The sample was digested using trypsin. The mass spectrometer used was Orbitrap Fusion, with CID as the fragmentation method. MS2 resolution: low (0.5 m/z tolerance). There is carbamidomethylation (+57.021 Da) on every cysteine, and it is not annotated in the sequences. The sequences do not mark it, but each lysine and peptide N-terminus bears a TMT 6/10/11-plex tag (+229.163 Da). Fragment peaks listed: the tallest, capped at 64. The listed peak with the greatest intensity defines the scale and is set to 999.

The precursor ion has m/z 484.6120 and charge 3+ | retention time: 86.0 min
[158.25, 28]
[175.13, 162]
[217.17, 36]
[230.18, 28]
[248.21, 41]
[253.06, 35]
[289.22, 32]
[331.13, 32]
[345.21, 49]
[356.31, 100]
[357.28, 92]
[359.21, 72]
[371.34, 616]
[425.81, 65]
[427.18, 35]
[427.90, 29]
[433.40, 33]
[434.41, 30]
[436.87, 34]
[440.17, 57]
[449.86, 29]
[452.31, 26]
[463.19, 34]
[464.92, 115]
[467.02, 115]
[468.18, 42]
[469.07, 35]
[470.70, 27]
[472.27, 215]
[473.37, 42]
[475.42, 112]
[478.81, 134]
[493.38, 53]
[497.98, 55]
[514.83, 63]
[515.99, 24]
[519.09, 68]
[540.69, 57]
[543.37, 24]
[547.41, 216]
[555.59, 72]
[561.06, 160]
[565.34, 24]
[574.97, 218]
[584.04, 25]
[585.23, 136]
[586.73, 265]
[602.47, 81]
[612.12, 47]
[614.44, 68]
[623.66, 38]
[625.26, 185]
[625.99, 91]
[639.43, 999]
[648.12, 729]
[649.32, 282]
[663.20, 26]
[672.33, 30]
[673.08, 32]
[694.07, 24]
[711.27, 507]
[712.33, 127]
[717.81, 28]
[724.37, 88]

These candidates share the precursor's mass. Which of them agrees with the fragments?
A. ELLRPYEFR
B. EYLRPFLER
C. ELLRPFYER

Best fit: C
b and y ions with a match: 12 for A, 6 for B and 14 for C.

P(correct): 99%
Annotation: 175.13 y1, 331.13 a1, 356.31 y5++, 359.21 b1, 371.34 b4++, 472.27 b2, 473.37 b2 iso1, 478.81 parent-H2O+++, 547.41 y8++, 574.97 b7++, 585.23 b3, 639.43 b8++, 711.27 y5, 712.33 y5 iso1, 724.37 b4-NH3